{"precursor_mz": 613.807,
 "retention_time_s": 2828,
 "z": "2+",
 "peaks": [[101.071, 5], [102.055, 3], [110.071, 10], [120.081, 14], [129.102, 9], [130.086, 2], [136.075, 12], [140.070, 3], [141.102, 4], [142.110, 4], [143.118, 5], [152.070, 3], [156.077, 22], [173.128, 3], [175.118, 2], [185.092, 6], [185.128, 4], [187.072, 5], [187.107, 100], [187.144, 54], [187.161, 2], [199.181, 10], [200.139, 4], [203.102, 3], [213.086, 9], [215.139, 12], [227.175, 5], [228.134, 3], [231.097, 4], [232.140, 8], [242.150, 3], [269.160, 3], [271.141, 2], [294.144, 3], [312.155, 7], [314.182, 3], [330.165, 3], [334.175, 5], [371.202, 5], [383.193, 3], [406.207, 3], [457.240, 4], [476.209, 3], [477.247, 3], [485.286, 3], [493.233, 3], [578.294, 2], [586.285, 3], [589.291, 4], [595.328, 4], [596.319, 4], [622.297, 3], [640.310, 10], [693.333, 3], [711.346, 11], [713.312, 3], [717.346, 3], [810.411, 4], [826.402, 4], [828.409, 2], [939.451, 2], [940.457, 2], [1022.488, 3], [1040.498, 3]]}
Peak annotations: 187.107 = y2 +PA | 334.175 = y3 +F | 826.402 = y6 +K(gg)YS | 231.097 = b2 +ET | 330.165 = b3 +V | 1040.498 = b8 | 213.086 = b2-H2O | 312.155 = b3-H2O | 383.193 = b4-H2O | 1022.488 = b8-H2O | 102.055 = a1 | 203.102 = a2 | 477.247 = internal-AK(gg)Y | 640.310 = internal-K(gg)YSF | 120.081 = immonium F | 136.075 = immonium Y
Likeliest peptide: ETVAK(gg)YSFPA (confidence 99%)
PTMs: a diglycine remnant of ubiquitin on K5 | Explained intensity: 41% | Bond coverage: 5 of 9 | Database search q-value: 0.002 | Protein match: Glutathione S-transferase F9 (GSTF9, O80852) | Residues: 206-215 | Protein's organism: Arabidopsis thaliana | Observed mass: 1225.599 Da | Order not fixed by the main ion series: E1-T2, K5-S7, P9-A10

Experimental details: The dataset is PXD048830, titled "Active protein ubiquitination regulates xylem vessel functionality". Species of origin: Arabidopsis thaliana. Conditions of this sample: material: seedling; treatment: dexamethasone (DEX); dose: 10 uM; time: 6 h; medium: Murashige and Skoog medium; extract: ubiquitin remnant (K-ε-GG) peptide immunoprecipitation. The peptides come from proteins digested with trypsin. Fragmentation was carried out by HCD, with Q Exactive Plus as the instrument.